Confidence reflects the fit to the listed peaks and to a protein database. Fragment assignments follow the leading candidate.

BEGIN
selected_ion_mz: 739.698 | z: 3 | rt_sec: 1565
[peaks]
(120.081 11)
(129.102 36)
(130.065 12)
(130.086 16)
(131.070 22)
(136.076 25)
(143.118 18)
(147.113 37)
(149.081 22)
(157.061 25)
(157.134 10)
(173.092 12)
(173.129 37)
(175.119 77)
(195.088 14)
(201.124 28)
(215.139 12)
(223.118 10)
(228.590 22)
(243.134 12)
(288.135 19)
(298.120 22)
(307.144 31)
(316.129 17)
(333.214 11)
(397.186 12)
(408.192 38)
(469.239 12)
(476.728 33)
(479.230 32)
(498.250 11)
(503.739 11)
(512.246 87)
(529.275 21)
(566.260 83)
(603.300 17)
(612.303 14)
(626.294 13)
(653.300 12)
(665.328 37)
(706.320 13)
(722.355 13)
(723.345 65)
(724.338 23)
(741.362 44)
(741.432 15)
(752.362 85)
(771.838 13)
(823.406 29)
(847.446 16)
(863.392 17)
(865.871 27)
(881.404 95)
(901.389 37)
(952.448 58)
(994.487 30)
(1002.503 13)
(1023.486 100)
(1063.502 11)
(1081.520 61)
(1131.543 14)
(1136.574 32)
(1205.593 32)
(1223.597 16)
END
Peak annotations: {"147.113": "y1", "307.144": "y2", "408.192": "y3", "479.230": "y4", "566.260": "y5", "665.328": "y6", "752.362": "y7", "881.404": "y8", "994.487": "y9", "1081.520": "y10", "173.092": "b2", "653.300": "b6", "724.338": "b7", "823.406": "b8", "952.448": "b9", "476.728": "b9++", "1023.486": "b10", "512.246": "b10++", "1136.574": "b11", "1223.597": "b12", "612.303": "b12++", "129.102": "y1-H2O", "130.086": "y1-NH3", "863.392": "y8-H2O", "1063.502": "y10-H2O", "706.320": "b7-H2O", "1205.593": "b12-H2O", "603.300": "b12-H2O++", "173.129": "int(IS-CO)", "201.124": "int(IS)", "215.139": "int(LE-CO)", "243.134": "int(LE)"}
Peptide candidates:
  ATNTQHAVEAISLESVSATC(cam)K (confidence 0.99)
Modifications: carbamidomethylation on C20
Molecular formula: C91H153N27O35S
Theoretical neutral mass: 2216.0743 Da
Backbone bonds with an ion: 16 of 20
Precursor neutral mass: 2216.072 Da
Order not shown by the fragments: A1-T2, N3-H6

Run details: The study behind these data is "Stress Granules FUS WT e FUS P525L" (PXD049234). This sample is of Homo sapiens origin. The study characterises the protein content of stress granules in a neural human cell model carrying wild-type FUS or the ALS-linked FUS P525L mutant. Stress granules induced by arsenite were immunoprecipitated through GFP-tagged G3BP1, with beads-only controls, in triplicate. Sample conditions: material: stress granule immunoprecipitate; genotype: FUS wild type; treatment: anti-GFP pull-down (GFP-G3BP1); stress: sodium arsenite 0.5 mM. Digestion was done with trypsin. Run on Orbitrap Exploris 480, fragmented with HCD.